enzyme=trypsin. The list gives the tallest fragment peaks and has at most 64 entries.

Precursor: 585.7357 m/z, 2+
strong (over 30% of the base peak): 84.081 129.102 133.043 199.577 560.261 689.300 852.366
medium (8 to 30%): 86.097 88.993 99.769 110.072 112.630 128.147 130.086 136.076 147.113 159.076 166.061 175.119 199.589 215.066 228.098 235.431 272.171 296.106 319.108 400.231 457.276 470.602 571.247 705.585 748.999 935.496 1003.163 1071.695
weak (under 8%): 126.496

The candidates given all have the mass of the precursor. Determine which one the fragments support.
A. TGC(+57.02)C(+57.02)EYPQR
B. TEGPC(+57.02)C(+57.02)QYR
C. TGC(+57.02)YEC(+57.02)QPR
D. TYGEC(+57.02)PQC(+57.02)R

C (TGC(+57.02)YEC(+57.02)QPR). Matches (b and y ions) = 5 for A, 1 for B, 8 for C and 2 for D.

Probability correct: 0.99
What each peak is:
- 133.043: immonium C(cam)
- 136.076: immonium Y
- 159.076: b(2)
- 175.119: y(1)
- 272.171: y(2)
- 319.108: b(3)
- 400.231: y(3)
- 560.261: y(4)
- 689.300: y(5)
- 852.366: y(6)